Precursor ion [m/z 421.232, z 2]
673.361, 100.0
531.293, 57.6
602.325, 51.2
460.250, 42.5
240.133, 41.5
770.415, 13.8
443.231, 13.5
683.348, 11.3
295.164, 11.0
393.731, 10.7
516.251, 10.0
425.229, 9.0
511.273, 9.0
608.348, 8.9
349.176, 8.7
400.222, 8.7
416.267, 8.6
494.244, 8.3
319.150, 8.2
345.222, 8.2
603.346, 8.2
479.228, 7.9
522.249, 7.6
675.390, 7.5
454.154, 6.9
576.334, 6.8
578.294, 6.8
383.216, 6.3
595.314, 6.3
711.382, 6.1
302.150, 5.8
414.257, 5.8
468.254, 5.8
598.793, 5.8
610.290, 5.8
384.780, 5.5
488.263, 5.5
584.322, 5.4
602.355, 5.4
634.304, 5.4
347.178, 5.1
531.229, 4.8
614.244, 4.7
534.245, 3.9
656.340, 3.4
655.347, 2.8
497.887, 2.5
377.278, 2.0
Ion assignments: 460.25 -> y4 | 531.29 -> y5 +A | 602.33 -> y6 +A | 673.36 -> y7 +A | 770.42 -> y8 +P | 240.13 -> b3 +APA | 655.35 -> y7-H2O | 656.34 -> y7-NH3
Peptide call: APAAAPSTR
Confidence: 0.99
Runners-up: none
Mods: none; Chemical formula: C35H60N12O12; From protein: Conserved hypothetical cytosolic protein (CCNA_00380, A0A0H3C5R2); Protein positions: 128-136

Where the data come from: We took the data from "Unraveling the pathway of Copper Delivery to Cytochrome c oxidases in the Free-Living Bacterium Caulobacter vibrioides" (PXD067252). Sample organism: Caulobacter vibrioides NA1000. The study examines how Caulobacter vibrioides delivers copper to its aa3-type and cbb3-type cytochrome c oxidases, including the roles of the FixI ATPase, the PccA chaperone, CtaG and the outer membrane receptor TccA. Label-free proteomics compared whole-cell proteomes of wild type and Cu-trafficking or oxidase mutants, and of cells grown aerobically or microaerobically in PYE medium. Conditions of this sample: strain: NA1000; material: whole cells. Protease for the digest: trypsin. Run on timsTOF Pro.